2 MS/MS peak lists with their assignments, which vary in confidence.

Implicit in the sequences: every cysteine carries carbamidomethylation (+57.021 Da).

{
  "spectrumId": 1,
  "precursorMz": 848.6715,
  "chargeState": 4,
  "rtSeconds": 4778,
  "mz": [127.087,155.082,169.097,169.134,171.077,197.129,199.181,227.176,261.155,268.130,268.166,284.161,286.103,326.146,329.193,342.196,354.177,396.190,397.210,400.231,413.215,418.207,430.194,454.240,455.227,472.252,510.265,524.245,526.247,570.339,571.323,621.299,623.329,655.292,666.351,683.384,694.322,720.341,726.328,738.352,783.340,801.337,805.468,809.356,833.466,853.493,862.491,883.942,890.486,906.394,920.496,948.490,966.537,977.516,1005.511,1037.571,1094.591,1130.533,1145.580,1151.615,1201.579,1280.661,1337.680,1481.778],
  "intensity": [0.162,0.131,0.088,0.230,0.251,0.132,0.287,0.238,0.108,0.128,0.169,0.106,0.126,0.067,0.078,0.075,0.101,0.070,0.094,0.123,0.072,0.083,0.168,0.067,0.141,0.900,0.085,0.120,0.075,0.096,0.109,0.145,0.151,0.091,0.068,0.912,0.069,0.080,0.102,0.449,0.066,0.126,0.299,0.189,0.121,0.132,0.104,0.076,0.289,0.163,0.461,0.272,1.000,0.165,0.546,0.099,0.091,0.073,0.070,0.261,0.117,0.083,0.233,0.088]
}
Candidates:
#1 DGPRGPTGPIGP(+15.99)P(+15.99)GPAGQP(+15.99)GDKGEGGAP(+15.99)GLP(+15.99)GIAGPR (20%)
#2 DGPRGPTGPIGPP(+15.99)GP(+15.99)AGQP(+15.99)GDKGEGGAP(+15.99)GLP(+15.99)GIAGPR (20%)
The fragments leave the site open.
Peak identities under the best match: 268.13 int(P(+15.99)GP); 268.17 int(GPI); 284.16 int(IGP(+15.99)); 286.10 int(P(+15.99)GD); 329.19 y_3; 342.20 y_7²⁺; 354.18 int(PAGQ); 396.19 int(P(+15.99)GPAG); 397.21 int(IGP(+15.99)P(+15.99)); 400.23 y_4; 418.21 b_9²⁺; 430.19 int(DKGE); 524.25 int(P(+15.99)GPAGQ); 570.34 y_6; 666.35 y_7-NH3; 683.38 y_7; 720.34 b_8-H2O; 738.35 b_8; 853.49 y_9; 920.50 a_10; 948.49 b_10; 966.54 y_10; 977.52 a_11; 1005.51 b_11; 1037.57 y_11; 1094.59 y_12; 1151.62 y_13; 1280.66 y_14; 1337.68 y_15

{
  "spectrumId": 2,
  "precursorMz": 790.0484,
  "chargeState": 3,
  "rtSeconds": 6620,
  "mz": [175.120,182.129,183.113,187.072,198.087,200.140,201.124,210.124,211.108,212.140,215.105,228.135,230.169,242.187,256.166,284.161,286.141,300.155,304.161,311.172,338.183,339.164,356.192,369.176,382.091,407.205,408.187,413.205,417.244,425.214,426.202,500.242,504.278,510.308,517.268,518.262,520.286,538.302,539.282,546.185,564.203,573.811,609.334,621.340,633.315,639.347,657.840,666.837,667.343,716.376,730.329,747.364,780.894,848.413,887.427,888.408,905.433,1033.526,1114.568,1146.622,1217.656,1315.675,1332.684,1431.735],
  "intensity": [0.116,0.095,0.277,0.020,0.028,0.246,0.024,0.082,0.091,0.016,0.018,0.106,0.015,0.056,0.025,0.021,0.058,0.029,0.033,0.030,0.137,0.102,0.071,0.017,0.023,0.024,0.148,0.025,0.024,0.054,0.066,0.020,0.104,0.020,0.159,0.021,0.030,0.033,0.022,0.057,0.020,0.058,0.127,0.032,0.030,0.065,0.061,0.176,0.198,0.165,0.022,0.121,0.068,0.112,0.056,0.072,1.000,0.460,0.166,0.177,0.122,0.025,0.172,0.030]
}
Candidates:
#1 M(+15.99)GANNLERMGLERMGANSLER picked at isotope +3 (30%)
#2 MGANNLERM(+15.99)GLERMGANSLER picked at isotope +3 (15%)
The fragments leave the site open.
Peak identities under the best match: 175.12 y_1; 300.16 int(GLE); 304.16 y_2; 417.24 y_3; 504.28 y_4; 517.27 y_9²⁺; 657.84 y_12-H2O²⁺; 666.84 y_12²⁺; 667.34 y_12²⁺ isotope; 1033.53 y_9; 1332.68 y_12

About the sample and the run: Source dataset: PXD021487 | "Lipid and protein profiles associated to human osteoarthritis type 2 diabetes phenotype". The sample material stems from Homo sapiens. Human articular cartilage from osteoarthritis patients with or without type 2 diabetes was profiled to find protein (and lipid) differences linked to the metabolic osteoarthritis/diabetes phenotype. The proteomic part uses label-free shotgun LC-MS/MS of cartilage digests. Cartilage proteins digested with trypsin; peptides trapped and separated on a PepMap C18 nano column (180 min acetonitrile gradient), Q Exactive positive mode DDA top-10; label-free quantification in Proteome Discoverer 2.2. Experimental condition: material: cartilage; clinical group: osteoarthritis. The protease used was trypsin. These are HCD spectra acquired on Q Exactive.